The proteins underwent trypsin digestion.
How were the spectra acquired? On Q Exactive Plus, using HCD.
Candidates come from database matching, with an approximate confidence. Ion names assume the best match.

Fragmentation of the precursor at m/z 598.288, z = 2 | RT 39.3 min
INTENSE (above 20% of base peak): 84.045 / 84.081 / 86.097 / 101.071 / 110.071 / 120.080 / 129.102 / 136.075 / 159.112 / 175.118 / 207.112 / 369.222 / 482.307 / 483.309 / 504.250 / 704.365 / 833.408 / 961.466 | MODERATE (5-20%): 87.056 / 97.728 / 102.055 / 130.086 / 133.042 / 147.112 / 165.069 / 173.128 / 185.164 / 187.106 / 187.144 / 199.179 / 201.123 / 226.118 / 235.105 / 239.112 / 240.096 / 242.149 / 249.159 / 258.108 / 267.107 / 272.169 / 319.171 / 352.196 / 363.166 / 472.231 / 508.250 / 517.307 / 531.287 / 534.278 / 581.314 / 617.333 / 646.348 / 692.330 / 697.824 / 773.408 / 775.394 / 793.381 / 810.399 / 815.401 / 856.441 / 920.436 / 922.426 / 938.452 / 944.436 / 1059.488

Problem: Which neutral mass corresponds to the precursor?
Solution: The expression (m/z − 1.00728) × 2 evaluates to 1194.561 Da.

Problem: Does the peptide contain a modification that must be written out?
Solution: Nope.

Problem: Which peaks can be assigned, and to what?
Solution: {"175.118": "y1", "319.171": "y3", "504.250": "y5", "617.333": "y6", "704.365": "y7", "833.408": "y8", "961.466": "y9", "235.105": "b2", "363.166": "b3", "815.401": "y8-H2O", "944.436": "y9-NH3", "472.231": "y9-H2O^2", "207.112": "a2", "84.045": "imm. E-H2O", "86.097": "imm. L/I", "101.071": "imm. Q", "102.055": "imm. E", "120.080": "imm. F"}

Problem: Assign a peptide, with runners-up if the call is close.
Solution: SFQESLGQGSR (prob. 0.99)

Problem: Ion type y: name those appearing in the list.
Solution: y1, y3, y5, y6, y7, y8 and y9.